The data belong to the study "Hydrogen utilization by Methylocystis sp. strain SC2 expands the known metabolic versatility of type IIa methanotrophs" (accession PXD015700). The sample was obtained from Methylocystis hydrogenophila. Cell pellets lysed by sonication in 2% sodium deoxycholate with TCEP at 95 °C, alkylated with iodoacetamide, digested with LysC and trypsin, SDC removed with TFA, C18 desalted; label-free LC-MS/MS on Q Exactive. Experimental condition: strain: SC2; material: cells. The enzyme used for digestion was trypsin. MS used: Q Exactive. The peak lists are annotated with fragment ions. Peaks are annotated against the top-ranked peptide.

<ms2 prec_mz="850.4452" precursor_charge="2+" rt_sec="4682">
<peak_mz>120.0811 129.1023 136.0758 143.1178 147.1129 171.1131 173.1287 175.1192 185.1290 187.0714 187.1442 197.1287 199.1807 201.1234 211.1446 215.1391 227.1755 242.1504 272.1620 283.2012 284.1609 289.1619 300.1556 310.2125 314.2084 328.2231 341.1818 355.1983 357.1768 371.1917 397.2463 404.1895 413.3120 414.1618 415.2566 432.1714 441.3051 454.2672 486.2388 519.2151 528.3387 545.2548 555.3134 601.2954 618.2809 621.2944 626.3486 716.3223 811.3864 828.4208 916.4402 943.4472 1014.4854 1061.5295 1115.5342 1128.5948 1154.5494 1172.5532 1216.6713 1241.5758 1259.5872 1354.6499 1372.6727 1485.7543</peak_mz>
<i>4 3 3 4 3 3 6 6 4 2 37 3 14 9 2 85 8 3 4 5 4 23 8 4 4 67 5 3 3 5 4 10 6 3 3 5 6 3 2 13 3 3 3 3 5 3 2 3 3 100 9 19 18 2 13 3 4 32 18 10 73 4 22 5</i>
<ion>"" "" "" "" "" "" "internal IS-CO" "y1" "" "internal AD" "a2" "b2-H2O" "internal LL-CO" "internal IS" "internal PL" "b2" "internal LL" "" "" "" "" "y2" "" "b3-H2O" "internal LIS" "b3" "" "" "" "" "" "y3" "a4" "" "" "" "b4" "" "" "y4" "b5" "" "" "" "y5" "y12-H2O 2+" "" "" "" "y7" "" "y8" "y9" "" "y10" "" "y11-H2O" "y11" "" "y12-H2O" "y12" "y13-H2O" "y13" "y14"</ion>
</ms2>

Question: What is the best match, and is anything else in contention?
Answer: TLLISGTADPLVDDNR
Posterior probability: 99%

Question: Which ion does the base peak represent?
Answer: The ion y7 accounts for m/z 828.4208: the last 7 residues (PLVDDNR), charge 1+.

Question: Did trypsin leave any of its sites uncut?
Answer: None.

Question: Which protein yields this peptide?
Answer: Alpha/beta hydrolase (F7D13_09020, A0ABX6EL54, Methylocystis rosea), residues 279 to 294.

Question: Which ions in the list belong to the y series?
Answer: y1, y2, y3, y4, y5, y7, y8, y9, y10, y11, y12, y13 and y14.